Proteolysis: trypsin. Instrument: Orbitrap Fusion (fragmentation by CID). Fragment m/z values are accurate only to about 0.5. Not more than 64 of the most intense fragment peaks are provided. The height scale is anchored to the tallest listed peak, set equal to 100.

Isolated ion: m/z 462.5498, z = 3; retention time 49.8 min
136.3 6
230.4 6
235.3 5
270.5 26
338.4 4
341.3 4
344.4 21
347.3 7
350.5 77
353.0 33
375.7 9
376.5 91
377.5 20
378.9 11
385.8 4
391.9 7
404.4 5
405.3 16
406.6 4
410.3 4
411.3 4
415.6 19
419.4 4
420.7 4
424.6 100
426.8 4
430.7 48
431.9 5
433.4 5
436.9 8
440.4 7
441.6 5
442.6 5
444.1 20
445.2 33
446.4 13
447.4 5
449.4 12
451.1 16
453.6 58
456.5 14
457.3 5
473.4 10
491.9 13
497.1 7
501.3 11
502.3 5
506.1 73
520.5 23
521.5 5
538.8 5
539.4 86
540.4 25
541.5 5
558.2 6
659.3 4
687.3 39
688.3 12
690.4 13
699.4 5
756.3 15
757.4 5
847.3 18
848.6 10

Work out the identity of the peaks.
  136.3 Y immonium
  270.5 y2²⁺ or b5-H2O²⁺
  338.4 b3
  344.4 b6²⁺
  350.5 y3²⁺
  376.5 y1
  377.5 y1+i
  424.6 b7²⁺
  501.3 b4
  502.3 b4+i
  506.1 b8²⁺
  539.4 y2
  540.4 y2+i
  558.2 b5
  687.3 b6
  688.3 b6+i
  699.4 y3
  847.3 b7

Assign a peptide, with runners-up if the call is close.
#1 HEAYGEC(cam)YK(tmt), probability 0.95

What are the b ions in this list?
b3, b4, b5, b6, b7 and b8.

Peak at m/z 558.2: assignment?
At m/z 558.2 the ion is b5, which denotes the first 5 residues (HEAYG), charge 1+.

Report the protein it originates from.
Collagen alpha-2(VI) chain (Col6a2, Q02788), residues 255 to 263.